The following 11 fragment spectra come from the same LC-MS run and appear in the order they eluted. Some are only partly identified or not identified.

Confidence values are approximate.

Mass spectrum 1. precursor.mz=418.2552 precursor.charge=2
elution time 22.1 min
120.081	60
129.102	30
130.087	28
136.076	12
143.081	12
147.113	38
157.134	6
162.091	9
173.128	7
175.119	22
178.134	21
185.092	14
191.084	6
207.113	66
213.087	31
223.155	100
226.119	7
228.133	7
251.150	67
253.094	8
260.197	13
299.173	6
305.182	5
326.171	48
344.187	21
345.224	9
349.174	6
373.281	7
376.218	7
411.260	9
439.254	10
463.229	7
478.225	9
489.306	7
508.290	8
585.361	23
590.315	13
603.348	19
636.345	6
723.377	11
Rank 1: HIPDIIK 0.90
Elemental formula: C39H66N10O10
Monoisotopic mass: 834.4963 Da
Backbone bonds with an ion: 4 of 6
Order not shown by the fragments: H1-I2, P3-D4
Interpreted peaks:
| m/z | ion |
|---|---|
| 129.102 | y1-18 |
| 130.087 | y1-17 |
| 147.113 | y1 |
| 223.155 | a2 |
| 251.150 | b2 |
| 260.197 | y2 |
| 326.171 | internal IPD |
| 373.281 | y3 |
| 439.254 | internal IPDI |
| 463.229 | b4 |
| 585.361 | y5 |

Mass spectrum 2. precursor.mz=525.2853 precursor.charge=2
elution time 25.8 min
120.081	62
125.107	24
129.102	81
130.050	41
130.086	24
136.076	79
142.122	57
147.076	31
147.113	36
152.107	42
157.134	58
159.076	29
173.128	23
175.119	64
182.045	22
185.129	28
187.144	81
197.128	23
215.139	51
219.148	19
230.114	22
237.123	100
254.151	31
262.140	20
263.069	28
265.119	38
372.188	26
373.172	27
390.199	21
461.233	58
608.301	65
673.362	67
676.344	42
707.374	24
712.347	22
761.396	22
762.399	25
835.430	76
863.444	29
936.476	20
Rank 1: LTGAVFAQDK 0.99
Elemental formula: C47H76N12O15
Monoisotopic mass: 1048.5553 Da
Backbone bonds with an ion: 8 of 9
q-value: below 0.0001
Source protein: Delta-1-pyrroline-5-carboxylate dehydrogenase, mitochondrial (Aldh4a1, Q8CHT0)
Termini: one end was not made by the enzyme
Order not shown by the fragments: G3-A4
Interpreted peaks:
| m/z | ion |
|---|---|
| 120.081 | imm. F |
| 129.102 | y1-18 |
| 130.086 | y1-17 |
| 147.113 | y1 |
| 159.076 | internal TG |
| 187.144 | a2 |
| 197.128 | b2-18 |
| 215.139 | b2 |
| 230.114 | internal TGA |
| 254.151 | b3-18 |
| 262.140 | y2 |
| 372.188 | y3-18 |
| 373.172 | y3-17 |
| 390.199 | y3 |
| 461.233 | y4 |
| 608.301 | y5 |
| 707.374 | y6 |
| 835.430 | y8 |
| 936.476 | y9 |

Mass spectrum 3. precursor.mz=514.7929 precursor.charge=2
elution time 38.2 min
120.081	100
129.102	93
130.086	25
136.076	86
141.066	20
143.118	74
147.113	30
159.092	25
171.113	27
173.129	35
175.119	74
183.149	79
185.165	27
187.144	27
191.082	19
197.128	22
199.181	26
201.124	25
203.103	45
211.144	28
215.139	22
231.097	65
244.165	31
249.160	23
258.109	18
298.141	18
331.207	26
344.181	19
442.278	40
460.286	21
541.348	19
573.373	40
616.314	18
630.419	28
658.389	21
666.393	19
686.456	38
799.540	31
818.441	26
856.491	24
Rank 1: PLTWLSSPK 0.45 or other 0.55
Interpreted peaks:
| m/z | ion |
|---|---|
| 129.102 | y1-18 |
| 130.086 | y1-17 |
| 147.113 | y1 |
| 159.092 | imm. W |
| 183.149 | a2 |
| 211.144 | b2 |
| 244.165 | y2 |
| 818.441 | y7 |

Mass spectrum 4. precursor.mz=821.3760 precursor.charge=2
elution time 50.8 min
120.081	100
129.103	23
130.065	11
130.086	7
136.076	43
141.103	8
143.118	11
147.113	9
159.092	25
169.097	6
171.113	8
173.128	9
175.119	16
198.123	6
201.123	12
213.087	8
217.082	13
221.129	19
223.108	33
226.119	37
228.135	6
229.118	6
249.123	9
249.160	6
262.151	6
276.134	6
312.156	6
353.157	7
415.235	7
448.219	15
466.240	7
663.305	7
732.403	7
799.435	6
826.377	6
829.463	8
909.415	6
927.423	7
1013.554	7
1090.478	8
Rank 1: APDELHYTYLDTFG 0.85 or other 0.15
Elemental formula: C76H104N16O25
Monoisotopic mass: 1640.7359 Da
Backbone bonds with an ion: 6 of 13
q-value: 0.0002
Source protein: Dolichyl-diphosphooligosaccharide--protein glycosyltransferase subunit 1 (Rpn1, Q91YQ5)
Termini: one end was not made by the enzyme
Order not shown by the fragments: A1-P2, D3-H6, L10-T12, F13-G14
Interpreted peaks:
| m/z | ion |
|---|---|
| 120.081 | imm. F |
| 136.076 | imm. Y |
| 141.103 | a2 |
| 169.097 | b2 |
| 201.123 | internal LD-28 |
| 213.087 | internal PD |
| 217.082 | internal DT |
| 221.129 | internal TF-28 |
| 223.108 | y2 |
| 229.118 | internal LD |
| 249.123 | internal TF |
| 663.305 | b6 |
| 826.377 | b7 |
| 909.415 | b8-18 |
| 927.423 | b8 |
| 1090.478 | b9 |

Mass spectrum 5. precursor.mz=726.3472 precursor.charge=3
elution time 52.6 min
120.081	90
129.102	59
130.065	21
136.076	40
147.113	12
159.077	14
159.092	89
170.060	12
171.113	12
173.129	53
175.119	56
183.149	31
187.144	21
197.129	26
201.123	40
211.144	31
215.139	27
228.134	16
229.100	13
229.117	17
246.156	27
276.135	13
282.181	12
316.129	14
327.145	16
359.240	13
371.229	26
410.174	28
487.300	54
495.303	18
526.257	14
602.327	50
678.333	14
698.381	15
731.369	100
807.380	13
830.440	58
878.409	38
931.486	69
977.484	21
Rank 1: WN(deam)TDNTLGTEITVEDQLAR 0.50 or WNTDN(deam)TLGTEITVEDQLAR 0.35 or other 0.15
The site of the modification is ambiguous.
Source protein: Non-selective voltage-gated ion channel VDAC1 (Vdac1, Q60932)
Interpreted peaks (top candidate):
| m/z | ion |
|---|---|
| 159.092 | imm. W |
| 175.119 | y1 |
| 246.156 | y2 |
| 359.240 | y3 |
| 487.300 | y4 |
| 602.327 | y5 |
| 731.369 | y6 |
| 830.440 | y7 |
| 931.486 | y8 |

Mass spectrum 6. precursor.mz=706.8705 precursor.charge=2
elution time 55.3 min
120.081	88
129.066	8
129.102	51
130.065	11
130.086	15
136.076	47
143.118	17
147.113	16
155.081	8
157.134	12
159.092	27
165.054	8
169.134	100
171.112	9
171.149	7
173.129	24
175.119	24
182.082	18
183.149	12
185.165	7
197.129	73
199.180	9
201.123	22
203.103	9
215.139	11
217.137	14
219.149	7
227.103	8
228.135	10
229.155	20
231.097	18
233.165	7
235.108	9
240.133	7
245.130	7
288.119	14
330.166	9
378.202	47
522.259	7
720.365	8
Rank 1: TEVLNYTTIPVY 0.70 or other 0.30
Interpreted peaks:
| m/z | ion |
|---|---|
| 136.076 | imm. Y |
| 182.082 | y1 |
| 203.103 | a2 |
| 231.097 | b2 |
| 330.166 | b3 |
| 378.202 | y3 |
| 720.365 | b6 |

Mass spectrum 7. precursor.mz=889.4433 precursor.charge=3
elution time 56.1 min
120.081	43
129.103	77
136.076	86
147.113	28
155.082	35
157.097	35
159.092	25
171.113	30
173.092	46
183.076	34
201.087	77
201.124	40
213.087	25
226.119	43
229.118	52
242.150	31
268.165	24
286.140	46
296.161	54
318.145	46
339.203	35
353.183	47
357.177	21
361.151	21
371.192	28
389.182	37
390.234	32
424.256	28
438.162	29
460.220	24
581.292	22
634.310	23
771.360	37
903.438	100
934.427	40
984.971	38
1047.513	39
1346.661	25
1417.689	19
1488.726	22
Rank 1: EALGVEVYPGYAAAEVLYHEDGSVK 0.90
Elemental formula: C121H180N28O40
Monoisotopic mass: 2665.2912 Da
Backbone bonds with an ion: 13 of 24
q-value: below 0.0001
Source protein: Electron transfer flavoprotein-ubiquinone oxidoreductase, mitochondrial (Etfdh, Q921G7)
Termini: one end was not made by the enzyme
Order not shown by the fragments: E1-A2, L3-G4, V5-V7, P9-Y11, A14-V16, E20-D21, G22-V24
Interpreted peaks:
| m/z | ion |
|---|---|
| 129.103 | y1-18 |
| 136.076 | imm. Y |
| 147.113 | y1 |
| 155.082 | internal PG |
| 157.097 | internal GV |
| 171.113 | internal LG |
| 173.092 | a2 |
| 183.076 | b2-18 |
| 201.087 | b2 |
| 201.124 | internal VE-28 |
| 229.118 | internal VE |
| 242.150 | internal ALG |
| 286.140 | internal GVE |
| 296.161 | b3-18 |
| 318.145 | internal YPG |
| 353.183 | b4-18 |
| 371.192 | b4 |
| 389.182 | internal PGYA |
| 390.234 | y4 |
| 460.220 | internal PGYAA |
| 581.292 | b6-18 |
| 634.310 | y6 |
| 771.360 | y7 |
| 903.438 | y17^2 |
| 934.427 | y8 |
| 984.971 | y18^2 |
| 1047.513 | y9 |
| 1346.661 | y12 |
| 1417.689 | y13 |
| 1488.726 | y14 |

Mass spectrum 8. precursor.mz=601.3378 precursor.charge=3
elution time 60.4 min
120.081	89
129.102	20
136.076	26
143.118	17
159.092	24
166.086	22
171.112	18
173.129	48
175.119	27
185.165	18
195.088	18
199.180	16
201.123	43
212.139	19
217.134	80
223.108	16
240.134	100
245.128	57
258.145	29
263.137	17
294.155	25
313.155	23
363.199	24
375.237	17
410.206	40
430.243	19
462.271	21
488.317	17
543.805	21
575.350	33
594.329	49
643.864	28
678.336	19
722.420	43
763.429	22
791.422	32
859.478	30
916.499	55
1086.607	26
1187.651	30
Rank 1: VTRASVTVGGEQISAIGR via the M+1 peak 0.15 or FQLLLEDLRGELVEK 0.10 or other 0.75
The evidence is split between these peptides.
Interpreted peaks (top candidate):
| m/z | ion |
|---|---|
| 173.129 | a2 |
| 175.119 | y1 |
| 201.123 | b2 |
| 543.805 | y11^2 |
| 594.329 | y12^2 |
| 643.864 | y13^2 |
| 1086.607 | y11 |
| 1187.651 | y12 |

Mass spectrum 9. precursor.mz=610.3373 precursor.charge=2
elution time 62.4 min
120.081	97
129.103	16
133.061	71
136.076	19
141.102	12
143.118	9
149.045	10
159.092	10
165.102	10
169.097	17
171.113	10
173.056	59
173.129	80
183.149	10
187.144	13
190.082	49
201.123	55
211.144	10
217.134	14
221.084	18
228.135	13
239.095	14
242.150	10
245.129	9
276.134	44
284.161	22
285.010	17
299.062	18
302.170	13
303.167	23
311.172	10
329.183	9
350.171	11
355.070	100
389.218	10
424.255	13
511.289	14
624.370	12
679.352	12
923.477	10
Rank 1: TVTLGGIFQLGN 0.80 or other 0.20
Interpreted peaks:
| m/z | ion |
|---|---|
| 120.081 | imm. F |
| 133.061 | y1 |
| 143.118 | internal LG-28 |
| 171.113 | internal LG |
| 173.056 | y2-17 |
| 173.129 | a2 |
| 190.082 | y2 |
| 201.123 | b2 |
| 228.135 | internal LGG |
| 242.150 | internal QL |
| 276.134 | internal FQ |
| 284.161 | b3-18 |
| 302.170 | b3 |
| 303.167 | y3 |
| 329.183 | internal TLGG |
| 389.218 | internal IFQ |
| 511.289 | b6-18 |
| 624.370 | b7-18 |

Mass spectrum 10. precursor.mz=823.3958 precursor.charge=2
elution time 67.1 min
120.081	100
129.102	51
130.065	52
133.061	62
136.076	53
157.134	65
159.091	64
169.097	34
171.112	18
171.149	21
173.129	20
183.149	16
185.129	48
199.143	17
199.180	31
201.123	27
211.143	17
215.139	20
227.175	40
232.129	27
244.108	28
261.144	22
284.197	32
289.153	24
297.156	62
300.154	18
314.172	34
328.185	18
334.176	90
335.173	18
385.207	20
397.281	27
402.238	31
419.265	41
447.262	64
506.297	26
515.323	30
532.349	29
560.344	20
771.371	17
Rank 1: ALEAFDLDPAQWGVN 0.99
Elemental formula: C75H108N18O24
Monoisotopic mass: 1644.7784 Da
Backbone bonds with an ion: 7 of 14
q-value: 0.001
Source protein: Serine hydroxymethyltransferase, mitochondrial (Shmt2, Q9CZN7)
Termini: one end was not made by the enzyme
Order not shown by the fragments: A1-L2, F5-D8, P9-W12
Interpreted peaks:
| m/z | ion |
|---|---|
| 120.081 | imm. F |
| 133.061 | y1 |
| 157.134 | a2 |
| 159.091 | imm. W |
| 185.129 | b2 |
| 232.129 | y2 |
| 289.153 | y3 |
| 297.156 | internal PAQ |
| 314.172 | b3 |
| 385.207 | b4 |
| 771.371 | y7 |

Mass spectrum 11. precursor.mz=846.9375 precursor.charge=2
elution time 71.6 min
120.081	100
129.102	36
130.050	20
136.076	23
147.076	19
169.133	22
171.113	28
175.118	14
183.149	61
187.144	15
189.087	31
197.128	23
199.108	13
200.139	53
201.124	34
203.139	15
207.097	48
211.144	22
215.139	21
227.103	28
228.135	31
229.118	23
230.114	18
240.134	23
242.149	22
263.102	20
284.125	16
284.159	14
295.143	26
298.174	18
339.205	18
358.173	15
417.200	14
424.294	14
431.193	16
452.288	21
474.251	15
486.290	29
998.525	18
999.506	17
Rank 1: LGAPISSGLSDLFDLTS 0.85 or other 0.15
Elemental formula: C75H121N17O27
Monoisotopic mass: 1691.8618 Da
Backbone bonds with an ion: 6 of 16
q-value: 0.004
Source protein: AP-1 complex subunit beta-1 (Ap1b1, O35643)
Termini: one end was not made by the enzyme
Order not shown by the fragments: L1-G2, S6-D11, L12-L15, T16-S17
Interpreted peaks:
| m/z | ion |
|---|---|
| 120.081 | imm. F |
| 171.113 | b2 |
| 189.087 | y2-18 |
| 207.097 | y2 |
| 242.149 | b3 |
| 298.174 | internal PIS |
| 339.205 | b4 |
| 417.200 | y4-18 |
| 424.294 | a5 |
| 452.288 | b5 |
| 998.525 | b11 |

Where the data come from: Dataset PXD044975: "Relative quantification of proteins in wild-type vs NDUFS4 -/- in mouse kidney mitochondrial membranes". In terms of species, the sample is from Mus musculus. Conditions of this sample: material: kidney mitochondrial membranes; genotype: wild type; health: healthy; time: age 4-5 weeks. Enzymatic digestion was performed using trypsin. Instrument = Q Exactive HF; fragmentation = HCD.